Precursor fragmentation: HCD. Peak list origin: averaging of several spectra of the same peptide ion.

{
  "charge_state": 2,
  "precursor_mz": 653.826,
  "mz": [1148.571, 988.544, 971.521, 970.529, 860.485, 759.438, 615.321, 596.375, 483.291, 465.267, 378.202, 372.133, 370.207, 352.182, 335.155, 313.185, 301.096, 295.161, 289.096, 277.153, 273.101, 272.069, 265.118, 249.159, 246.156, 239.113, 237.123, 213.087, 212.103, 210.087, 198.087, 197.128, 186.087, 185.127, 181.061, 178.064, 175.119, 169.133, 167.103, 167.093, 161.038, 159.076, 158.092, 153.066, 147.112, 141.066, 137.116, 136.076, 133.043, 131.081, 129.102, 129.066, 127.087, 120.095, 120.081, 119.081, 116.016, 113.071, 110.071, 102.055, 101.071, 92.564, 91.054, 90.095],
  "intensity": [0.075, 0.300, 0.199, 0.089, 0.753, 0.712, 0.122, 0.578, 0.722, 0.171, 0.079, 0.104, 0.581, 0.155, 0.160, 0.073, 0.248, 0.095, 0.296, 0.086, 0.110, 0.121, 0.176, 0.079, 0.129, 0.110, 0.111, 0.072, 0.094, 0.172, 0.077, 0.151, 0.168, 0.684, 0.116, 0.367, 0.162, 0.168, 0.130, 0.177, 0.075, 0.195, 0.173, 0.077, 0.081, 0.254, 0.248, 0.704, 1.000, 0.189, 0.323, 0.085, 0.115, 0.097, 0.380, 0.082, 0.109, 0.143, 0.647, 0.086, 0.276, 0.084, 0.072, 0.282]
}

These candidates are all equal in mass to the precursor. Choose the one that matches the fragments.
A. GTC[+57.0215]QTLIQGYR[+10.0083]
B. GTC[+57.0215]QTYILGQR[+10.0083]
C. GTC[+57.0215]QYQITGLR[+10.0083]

It is B, GTC[+57.0215]QTYILGQR[+10.0083].

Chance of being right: 99%
Peak identities: 101.071 -> imm Q | 131.081 -> a2 | 133.043 -> imm C(cam) | 136.076 -> imm Y | 141.066 -> b2-H2O | 158.092 -> int. GQ-CO | 159.076 -> b2 | 185.127 -> y1 | 186.087 -> int. GQ | 237.123 -> int. TY-CO | 249.159 -> int. YI-CO | 265.118 -> int. TY | 277.153 -> int. YI | 289.096 -> int. C[+57.0215]Q | 301.096 -> b3-H2O | 313.185 -> y2 | 370.207 -> y3 | 378.202 -> int. TYI | 483.291 -> y4 | 596.375 -> y5 | 759.438 -> y6 | 860.485 -> y7 | 970.529 -> y8-H2O | 971.521 -> y8-NH3 | 988.544 -> y8 | 1148.571 -> y9